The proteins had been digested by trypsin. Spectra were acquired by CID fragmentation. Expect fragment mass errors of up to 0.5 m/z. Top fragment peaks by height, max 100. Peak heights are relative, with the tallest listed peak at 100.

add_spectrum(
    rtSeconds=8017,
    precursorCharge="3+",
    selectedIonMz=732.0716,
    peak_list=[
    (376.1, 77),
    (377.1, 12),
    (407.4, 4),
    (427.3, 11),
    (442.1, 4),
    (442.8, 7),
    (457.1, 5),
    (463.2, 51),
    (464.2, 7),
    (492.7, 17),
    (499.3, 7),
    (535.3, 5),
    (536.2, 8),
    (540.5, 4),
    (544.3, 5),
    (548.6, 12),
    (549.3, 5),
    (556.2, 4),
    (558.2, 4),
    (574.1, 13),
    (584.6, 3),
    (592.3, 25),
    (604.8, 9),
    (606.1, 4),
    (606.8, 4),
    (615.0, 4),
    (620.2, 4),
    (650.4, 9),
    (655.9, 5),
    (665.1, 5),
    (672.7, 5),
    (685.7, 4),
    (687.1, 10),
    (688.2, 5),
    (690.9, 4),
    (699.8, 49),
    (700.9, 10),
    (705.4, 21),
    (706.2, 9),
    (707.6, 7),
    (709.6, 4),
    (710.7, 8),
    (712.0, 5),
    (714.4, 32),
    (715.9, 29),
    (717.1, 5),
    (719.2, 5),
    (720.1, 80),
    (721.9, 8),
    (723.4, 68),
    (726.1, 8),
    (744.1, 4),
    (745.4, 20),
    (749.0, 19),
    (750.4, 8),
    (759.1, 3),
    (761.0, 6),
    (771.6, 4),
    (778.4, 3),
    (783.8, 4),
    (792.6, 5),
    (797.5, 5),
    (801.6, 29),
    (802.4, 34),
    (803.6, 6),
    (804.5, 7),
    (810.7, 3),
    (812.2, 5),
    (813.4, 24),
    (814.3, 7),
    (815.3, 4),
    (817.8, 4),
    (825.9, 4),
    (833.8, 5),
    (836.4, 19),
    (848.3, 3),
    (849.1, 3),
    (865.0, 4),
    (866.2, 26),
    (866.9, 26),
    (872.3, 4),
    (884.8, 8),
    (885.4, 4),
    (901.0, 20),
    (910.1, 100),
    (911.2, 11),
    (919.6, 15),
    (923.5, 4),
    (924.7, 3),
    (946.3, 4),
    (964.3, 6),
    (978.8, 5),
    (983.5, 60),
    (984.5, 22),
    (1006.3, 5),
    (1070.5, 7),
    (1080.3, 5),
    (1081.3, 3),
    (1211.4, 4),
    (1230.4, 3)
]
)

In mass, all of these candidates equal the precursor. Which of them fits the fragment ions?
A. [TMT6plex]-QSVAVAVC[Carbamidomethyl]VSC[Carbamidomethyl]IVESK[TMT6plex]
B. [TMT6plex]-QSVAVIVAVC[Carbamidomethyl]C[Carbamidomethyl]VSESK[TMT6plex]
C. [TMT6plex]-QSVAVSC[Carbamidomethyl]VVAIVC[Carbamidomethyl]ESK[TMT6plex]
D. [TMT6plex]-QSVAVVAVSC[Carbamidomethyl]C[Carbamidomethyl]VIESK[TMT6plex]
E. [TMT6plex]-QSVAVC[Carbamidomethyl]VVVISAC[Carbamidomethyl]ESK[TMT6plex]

Candidate D.

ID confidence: confident, 99%
Annotated peaks: 910.1 b(15)(2+); 376.1 y(1); 983.5 b(8); 463.2 y(2); 802.4 b(13)(2+); 714.4 b(5); 592.3 y(3); 813.4 b(6); 984.5 b(8) isotope; 705.4 y(4); 901.0 b(15)-18(2+); 745.4 b(12)(2+); 492.7 b(8)(2+); 377.1 y(1) isotope; 706.2 y(4) isotope; 1070.5 b(9); 464.2 y(2) isotope; 814.3 b(6) isotope; 544.3 b(3)